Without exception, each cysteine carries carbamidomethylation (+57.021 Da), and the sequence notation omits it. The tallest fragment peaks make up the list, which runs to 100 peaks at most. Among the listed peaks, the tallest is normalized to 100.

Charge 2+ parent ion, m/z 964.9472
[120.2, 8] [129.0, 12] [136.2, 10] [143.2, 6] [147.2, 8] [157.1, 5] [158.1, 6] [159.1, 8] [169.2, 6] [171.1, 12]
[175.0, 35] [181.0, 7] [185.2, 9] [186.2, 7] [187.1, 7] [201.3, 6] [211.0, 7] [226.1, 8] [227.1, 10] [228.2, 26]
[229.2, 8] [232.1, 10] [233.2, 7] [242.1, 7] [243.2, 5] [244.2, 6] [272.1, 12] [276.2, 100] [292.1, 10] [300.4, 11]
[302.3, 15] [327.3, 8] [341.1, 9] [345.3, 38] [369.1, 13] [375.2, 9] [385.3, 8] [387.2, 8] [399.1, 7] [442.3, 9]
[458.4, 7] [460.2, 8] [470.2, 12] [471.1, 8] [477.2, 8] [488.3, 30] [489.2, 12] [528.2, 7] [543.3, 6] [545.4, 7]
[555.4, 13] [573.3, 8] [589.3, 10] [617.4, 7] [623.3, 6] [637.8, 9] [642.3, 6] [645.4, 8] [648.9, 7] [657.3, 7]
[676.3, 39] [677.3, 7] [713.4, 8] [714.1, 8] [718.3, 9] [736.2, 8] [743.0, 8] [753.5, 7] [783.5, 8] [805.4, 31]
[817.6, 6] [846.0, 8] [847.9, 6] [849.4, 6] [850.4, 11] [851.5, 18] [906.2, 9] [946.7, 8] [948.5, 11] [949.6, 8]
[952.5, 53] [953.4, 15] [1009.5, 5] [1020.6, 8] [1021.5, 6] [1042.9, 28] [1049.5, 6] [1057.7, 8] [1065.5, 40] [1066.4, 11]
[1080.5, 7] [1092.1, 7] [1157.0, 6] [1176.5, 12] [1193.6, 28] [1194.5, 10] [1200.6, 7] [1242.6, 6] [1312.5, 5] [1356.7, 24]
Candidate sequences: {"LGTDGEYQLFESTPDTR": 0.99}
Modifications: none; Mass error: -0.1 ppm; Explained intensity: 50%; Backbone bonds with an ion: 13 of 16; Source protein: Thioesterase (MSMEI_3819, I7G3W4); Position in protein: 9-25; Residues the ladder does not order: L1-G2, G5-E6, P14-D15
Fragment ions: 120.2 [F immonium] | 136.2 [Y immonium] | 143.2 [a2] | 157.1 [y1-H2O] | 158.1 [y1-NH3] | 171.1 [b2] | 175.0 [y1] | 244.2 [a3] | 272.1 [b3] | 276.2 [y2] | 369.1 [b4-H2O] | 387.2 [b4] | 470.2 [y4-H2O] | 477.2 [y8++] | 488.3 [y4] | 489.2 [y4 13C] | 545.4 [a6] | 555.4 [b6-H2O] | 573.3 [b6] | 589.3 [y5] | 676.3 [y6] | 677.3 [y6 13C] | 718.3 [b7-H2O] | 805.4 [y7] | 952.5 [y8] | 953.4 [y8 13C] | 1065.5 [y9] | 1066.4 [y9 13C] | 1176.5 [y10-NH3] | 1193.6 [y10] | 1194.5 [y10 13C] | 1356.7 [y11]

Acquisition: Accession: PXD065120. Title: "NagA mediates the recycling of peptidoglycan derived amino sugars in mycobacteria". The sample was sourced from Mycolicibacterium smegmatis. Recorded for this sample: material: whole cells; medium: Middlebrook 7H9; time: mid-exponential phase (OD600 0.8); genotype: wild type. Proteins were cut into peptides with trypsin. Measured on Orbitrap Fusion. Expect fragment mass errors of up to 0.5 m/z.